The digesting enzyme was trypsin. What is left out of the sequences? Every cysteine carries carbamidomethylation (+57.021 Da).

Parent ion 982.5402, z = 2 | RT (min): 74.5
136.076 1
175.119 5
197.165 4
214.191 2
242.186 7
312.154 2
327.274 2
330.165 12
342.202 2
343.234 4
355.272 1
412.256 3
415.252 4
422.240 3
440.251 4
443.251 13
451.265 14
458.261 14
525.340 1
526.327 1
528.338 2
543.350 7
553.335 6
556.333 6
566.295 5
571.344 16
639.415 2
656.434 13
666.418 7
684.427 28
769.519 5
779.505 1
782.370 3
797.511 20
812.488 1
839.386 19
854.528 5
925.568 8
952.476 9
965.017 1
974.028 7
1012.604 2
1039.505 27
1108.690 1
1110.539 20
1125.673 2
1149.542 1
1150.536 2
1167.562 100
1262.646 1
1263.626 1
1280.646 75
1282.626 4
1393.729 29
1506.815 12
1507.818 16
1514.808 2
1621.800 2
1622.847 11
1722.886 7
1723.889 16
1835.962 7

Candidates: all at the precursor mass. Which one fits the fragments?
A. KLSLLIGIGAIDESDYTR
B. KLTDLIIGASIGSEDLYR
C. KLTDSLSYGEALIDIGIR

Best fit: B
How many b and y ions does each candidate match? 4 for A, 23 for B and 7 for C.

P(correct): 99%
Explained peaks: imm Y (136.076), y_1 (175.119), a_2 (214.191), b_2 (242.186), int. LTD-H2O (312.154), int. LTD (330.165), int. DLI (342.202), b_3 (343.234), b_4-H2O (440.251), int. LTDL (443.251), y_3 (451.265), b_4 (458.261), a_5 (543.350), b_5-H2O (553.335), y_4 (566.295), b_5 (571.344), a_6 (656.434), b_6-H2O (666.418), b_6 (684.427), a_7 (769.519), b_7-H2O (779.505), y_6 (782.370), b_7 (797.511), y_7 (839.386), b_8 (854.528), b_9 (925.568), y_8 (952.476), p-NH3 2+ (974.028), b_10 (1012.604), y_9 (1039.505), y_10 (1110.539), y_11-H2O (1149.542), y_11-NH3 (1150.536), y_11 (1167.562), y_12-H2O (1262.646), y_12-NH3 (1263.626), y_12 (1280.646), y_13 (1393.729), y_14 (1506.815), y_14 isotope (1507.818), y_16 (1722.886), y_17 (1835.962)